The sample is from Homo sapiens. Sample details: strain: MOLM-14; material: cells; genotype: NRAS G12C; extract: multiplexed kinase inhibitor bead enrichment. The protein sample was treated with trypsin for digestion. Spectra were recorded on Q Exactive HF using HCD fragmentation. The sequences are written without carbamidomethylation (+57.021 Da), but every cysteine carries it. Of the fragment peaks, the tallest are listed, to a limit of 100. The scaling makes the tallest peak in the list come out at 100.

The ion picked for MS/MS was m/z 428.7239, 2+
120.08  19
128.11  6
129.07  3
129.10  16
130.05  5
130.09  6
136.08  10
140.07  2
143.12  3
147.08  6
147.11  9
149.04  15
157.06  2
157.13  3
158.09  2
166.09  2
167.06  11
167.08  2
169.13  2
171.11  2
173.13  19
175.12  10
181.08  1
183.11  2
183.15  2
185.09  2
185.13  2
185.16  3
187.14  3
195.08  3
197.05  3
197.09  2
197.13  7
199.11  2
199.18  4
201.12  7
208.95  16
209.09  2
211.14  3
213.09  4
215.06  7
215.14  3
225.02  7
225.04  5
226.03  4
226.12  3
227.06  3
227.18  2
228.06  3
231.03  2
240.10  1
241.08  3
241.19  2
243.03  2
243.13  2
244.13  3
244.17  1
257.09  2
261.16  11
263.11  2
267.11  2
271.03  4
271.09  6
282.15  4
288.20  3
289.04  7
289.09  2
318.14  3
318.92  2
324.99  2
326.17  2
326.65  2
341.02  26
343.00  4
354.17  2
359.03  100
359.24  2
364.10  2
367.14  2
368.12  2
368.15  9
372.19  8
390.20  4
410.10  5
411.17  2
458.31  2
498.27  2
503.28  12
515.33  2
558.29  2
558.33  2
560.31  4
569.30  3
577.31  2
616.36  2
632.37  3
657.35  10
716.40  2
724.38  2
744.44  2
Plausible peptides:
- [Gln->pyro-Glu]-QEILENK | 90%
Elemental formula: C37H61N9O14
Monoisotopic mass: 855.4338 Da
Precursor mass error: -0.6 ppm
Matched intensity: 15%
Bond coverage: 5 of 6
Protein: Sorting and assembly machinery component 50 homolog (SAMM50, Q9Y512)
Protein positions: 37-43
Taxon: Homo sapiens
Observed mass: 855.433 Da
Fragment annotation: 129.10: y1-H2O | 130.09: y1-NH3 | 147.11: y1 | 213.09: a2 | 241.08: b2 | 244.13: y2-NH3 | 261.16: y2 | 326.17: a3 | 354.17: b3 | 372.19: y3-H2O | 390.20: y3 | 503.28: y4 | 616.36: y5